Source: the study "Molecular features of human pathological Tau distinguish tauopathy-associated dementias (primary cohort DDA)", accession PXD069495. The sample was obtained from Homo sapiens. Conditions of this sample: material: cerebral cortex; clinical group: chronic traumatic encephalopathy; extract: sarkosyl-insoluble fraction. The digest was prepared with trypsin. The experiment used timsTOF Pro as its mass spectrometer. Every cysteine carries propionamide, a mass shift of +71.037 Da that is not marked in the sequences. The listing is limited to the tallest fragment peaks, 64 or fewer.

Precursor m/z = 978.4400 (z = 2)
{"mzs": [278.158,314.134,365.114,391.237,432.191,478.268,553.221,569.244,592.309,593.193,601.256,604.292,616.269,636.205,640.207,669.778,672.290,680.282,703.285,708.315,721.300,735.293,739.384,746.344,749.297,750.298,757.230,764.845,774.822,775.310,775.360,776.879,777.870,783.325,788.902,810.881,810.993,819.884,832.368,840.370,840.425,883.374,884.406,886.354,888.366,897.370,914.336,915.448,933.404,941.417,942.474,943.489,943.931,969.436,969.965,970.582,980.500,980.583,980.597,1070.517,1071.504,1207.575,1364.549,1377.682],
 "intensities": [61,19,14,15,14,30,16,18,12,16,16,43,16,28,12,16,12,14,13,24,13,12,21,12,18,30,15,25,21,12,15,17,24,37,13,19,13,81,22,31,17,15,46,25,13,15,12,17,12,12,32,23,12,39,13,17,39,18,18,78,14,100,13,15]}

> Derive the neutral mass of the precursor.
Using (m/z − 1.00728) × 2, the mass is 1954.865 Da.

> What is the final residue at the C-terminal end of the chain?
K = lysine.

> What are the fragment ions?
278.16 (y2); 391.24 (y3); 432.19 (int. SCGI); 478.27 (y4); 592.31 (y5); 604.29 (y10(2+)); 636.21 (b6); 721.30 (a7); 739.38 (y6); 749.30 (b7); 783.33 (b14(2+)); 810.88 (y14-18(2+)); 819.88 (y14(2+)); 840.43 (y7); 884.41 (y15(2+)); 886.35 (b8); 941.42 (y16-17(2+)); 969.44 (precursor-18(2+)); 1070.52 (y9); 1207.58 (y10); 1364.55 (b12); 1377.68 (y12)

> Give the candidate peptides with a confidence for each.
GMESCGIHETTFNSIMK (prob. 99%)

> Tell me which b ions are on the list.
b6, b7, b8, b12 and b14.

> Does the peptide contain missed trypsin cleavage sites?
None.

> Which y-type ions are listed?
y2, y3, y4, y5, y6, y7, y9, y10, y12, y14 and y15.

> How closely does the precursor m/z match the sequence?
Theoretical m/z = 978.4366, thus error = +3.4 ppm.